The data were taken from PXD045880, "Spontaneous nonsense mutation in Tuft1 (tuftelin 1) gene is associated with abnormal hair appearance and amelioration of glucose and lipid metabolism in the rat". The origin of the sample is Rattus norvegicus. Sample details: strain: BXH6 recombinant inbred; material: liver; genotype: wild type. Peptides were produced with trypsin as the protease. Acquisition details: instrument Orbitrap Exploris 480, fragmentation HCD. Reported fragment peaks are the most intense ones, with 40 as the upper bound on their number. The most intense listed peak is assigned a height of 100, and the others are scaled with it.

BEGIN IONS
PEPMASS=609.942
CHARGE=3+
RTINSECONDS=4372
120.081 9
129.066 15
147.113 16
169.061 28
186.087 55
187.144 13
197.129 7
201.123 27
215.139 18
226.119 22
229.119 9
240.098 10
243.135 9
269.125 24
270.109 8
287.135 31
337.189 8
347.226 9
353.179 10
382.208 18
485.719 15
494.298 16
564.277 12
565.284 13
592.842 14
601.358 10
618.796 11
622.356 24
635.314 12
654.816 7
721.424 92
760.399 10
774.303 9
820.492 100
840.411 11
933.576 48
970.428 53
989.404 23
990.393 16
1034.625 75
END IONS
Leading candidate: EQIC(+45.99)PQIPVDEHDMK
Posterior probability: 0.90
Modified residues: methylthio (MMTS) blocking on C4
Formula: C76H122N20O26S3
Calculated mass: 1826.8001 Da
Explained intensity: 13%
Cleavages seen: 4 of 14
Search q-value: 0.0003
Protein: 5-formyltetrahydrofolate cyclo-ligase (Mthfs, A0ABK0LXC0)
Protein positions: 177-191
Organism: Rattus norvegicus
Observed mass: 1826.804 Da
Ion assignments: y1 (147.113), b2-H2O (240.098), b3-H2O (353.179), y8^2+ (485.719), y11^2+ (654.816), y6 (774.303), y8 (970.428)
Likely also present: GQTLVVQFTVK/2 at m/z 610.36, with b2 (186.087), b3 (287.135), y3 (347.226), y4 (494.298), y5 (622.356), y6 (721.424), y7 (820.492), y8 (933.576), y9 (1034.625)